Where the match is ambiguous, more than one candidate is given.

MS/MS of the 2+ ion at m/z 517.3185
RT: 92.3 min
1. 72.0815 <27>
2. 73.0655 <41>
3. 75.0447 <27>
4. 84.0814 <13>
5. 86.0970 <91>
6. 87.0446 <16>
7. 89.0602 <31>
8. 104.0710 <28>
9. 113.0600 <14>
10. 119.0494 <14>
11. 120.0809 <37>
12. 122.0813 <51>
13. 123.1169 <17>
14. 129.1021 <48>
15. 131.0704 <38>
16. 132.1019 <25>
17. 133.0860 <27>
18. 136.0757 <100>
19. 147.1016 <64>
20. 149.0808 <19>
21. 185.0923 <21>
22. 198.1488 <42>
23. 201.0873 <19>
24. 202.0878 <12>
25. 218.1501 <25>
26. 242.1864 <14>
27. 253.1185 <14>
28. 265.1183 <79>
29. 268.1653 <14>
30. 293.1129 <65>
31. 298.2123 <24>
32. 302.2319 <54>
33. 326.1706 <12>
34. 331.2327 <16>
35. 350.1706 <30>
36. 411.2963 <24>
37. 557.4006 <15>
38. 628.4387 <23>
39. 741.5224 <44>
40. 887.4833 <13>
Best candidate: YELALILKA
Posterior probability: 99%
Modifications: none
Formula: C50H84N10O13
Precursor mass error: +0.5 ppm
Matched intensity: 40%
Cleavages seen: 5 of 8
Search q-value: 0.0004
Taxon: Homo sapiens
Residues whose order the peaks leave open: Y1-E2, K8-A9
Fragment ions:
84.08 → immonium K-NH3
86.10 → immonium L/I
136.08 → immonium Y
218.15 → y2
265.12 → a2
293.11 → b2
298.21 → int. LAL
331.23 → y3
411.30 → int. LALI
557.40 → y5
628.44 → y6
741.52 → y7

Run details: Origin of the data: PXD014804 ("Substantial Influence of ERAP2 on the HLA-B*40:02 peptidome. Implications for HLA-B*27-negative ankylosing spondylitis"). Taxon: Homo sapiens. The study asks how the aminopeptidase ERAP2 shapes the peptide repertoire presented by HLA-B*40:02, an MHC class I allele linked to ankylosing spondylitis. HLA-B*40:02-bound peptides from wild-type and CRISPR ERAP2-knockout C1R-B*40:02 transfectant cells were compared by label-free quantitative LC-MS/MS, with three independent preparations per cell line. Conditions of this sample: strain: HMy2.C1R transfected with HLA-B*40:02; material: B lymphoblastoid cells; extract: HLA class I-bound peptides (W6/32 immunoaffinity, acid elution). The samples were not digested with a protease. Fragmentation was carried out by HCD, with Q Exactive as the instrument.